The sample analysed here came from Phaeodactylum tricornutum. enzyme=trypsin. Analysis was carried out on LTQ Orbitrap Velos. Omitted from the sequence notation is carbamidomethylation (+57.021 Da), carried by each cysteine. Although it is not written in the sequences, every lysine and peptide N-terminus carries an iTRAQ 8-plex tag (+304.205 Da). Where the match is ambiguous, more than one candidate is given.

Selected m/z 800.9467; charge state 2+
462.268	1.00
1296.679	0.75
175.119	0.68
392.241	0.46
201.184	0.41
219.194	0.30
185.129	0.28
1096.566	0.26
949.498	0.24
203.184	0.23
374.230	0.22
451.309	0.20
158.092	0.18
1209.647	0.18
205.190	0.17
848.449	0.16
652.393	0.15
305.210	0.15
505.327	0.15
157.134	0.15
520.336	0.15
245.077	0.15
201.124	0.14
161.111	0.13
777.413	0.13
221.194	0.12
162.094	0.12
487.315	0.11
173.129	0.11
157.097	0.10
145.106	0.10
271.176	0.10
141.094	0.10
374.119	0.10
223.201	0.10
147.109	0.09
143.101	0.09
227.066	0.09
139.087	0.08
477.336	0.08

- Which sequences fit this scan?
  1. SLFTASLDSSLR | 99%

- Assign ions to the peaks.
  y1-NH3 158.092, int(SL-CO) 173.129, y1 175.119, int(SL) 201.124, y2-NH3 271.176, b1 392.241, y4 462.268, a2 477.336, b2-H2O 487.315, b2 505.327, b3 652.393, y7 777.413, y8 848.449, y9 949.498, y10 1096.566, y11 1209.647

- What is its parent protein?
  Small-subunit processome Utp21 domain-containing protein (PHATRDRAFT_42495, B7FRH6), residues 825 to 836.

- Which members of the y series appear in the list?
  y1, y4, y7, y8, y9, y10 and y11.

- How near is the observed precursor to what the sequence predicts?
  theoretical_mz=800.9460; error=+0.8 ppm.

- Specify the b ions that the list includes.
  b1, b2 and b3.